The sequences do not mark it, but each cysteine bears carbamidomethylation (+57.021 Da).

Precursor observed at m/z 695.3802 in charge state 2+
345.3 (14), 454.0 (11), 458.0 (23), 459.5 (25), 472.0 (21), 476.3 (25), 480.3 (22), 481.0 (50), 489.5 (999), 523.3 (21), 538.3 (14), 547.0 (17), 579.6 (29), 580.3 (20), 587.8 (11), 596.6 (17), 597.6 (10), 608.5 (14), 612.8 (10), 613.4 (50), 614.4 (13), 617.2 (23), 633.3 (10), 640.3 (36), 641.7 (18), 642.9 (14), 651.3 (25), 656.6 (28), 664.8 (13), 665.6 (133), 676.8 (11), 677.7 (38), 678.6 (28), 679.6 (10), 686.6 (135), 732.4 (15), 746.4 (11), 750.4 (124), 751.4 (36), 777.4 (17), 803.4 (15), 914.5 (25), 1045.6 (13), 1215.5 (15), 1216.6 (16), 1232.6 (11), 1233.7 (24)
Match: VVVDARHHMLGR
Confidence in the match: 99%
Modified residues: none; Formula: C59H100N22O15S; Mass error: -0.1 ppm; Explained intensity: 65%; Bonds covered: 5 of 11; Neutral mass: 1388.746 Da; Residues the ladder does not order: V1-D4, A5-R6, L10-R12
Explained peaks: 489.5: y8++, 686.6: precursor-H2O++, 750.4: y6, 613.4: y5, 640.3: b6, 751.4: y6 13C, 476.3: y4, 914.5: b8, 523.3: b9++, 777.4: b7, 614.4: y5 13C

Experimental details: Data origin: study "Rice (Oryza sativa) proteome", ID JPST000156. Material from Oryza sativa was analysed. Sample conditions: material: undifferentiated cultured cells; extract: tryptic digest. Enzymatic digestion was performed using trypsin. Instrument: LTQ Orbitrap. Low-resolution MS/MS; allow 0.5 m/z on fragment masses.